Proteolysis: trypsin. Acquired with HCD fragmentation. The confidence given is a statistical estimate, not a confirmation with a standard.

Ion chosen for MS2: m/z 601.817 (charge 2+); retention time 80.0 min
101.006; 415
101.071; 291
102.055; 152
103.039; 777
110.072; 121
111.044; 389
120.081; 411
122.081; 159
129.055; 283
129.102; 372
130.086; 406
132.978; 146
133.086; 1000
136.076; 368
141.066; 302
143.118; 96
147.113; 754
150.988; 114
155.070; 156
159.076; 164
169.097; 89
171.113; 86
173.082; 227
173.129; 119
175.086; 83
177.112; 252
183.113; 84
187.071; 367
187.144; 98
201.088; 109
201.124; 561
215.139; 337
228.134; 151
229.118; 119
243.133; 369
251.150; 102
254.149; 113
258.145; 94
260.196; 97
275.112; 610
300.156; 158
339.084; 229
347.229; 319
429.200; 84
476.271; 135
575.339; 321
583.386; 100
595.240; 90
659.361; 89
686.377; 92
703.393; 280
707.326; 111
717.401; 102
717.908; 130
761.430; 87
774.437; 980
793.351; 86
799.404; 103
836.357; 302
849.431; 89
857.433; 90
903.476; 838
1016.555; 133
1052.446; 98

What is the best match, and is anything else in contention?
ADLEAQVESLK
How sure: highly likely
Other contenders: ADLEAQVQ[+0.9840]SLK [less likely]
The evidence is split between these peptides.

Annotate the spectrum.
imm. Q (101.07), imm. E (102.06), y1-H2O (129.10), y1-NH3 (130.09), y1 (147.11), a2 (159.08), b2 (187.07), y2 (260.20), b3 (300.16), y3 (347.23), b4 (429.20), y4 (476.27), y5 (575.34), y6-NH3 (686.38), y6 (703.39), y7 (774.44), y8 (903.48), y9 (1016.56)

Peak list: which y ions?
y1, y2, y3, y4, y5, y6, y7, y8 and y9.

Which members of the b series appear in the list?
b2, b3 and b4.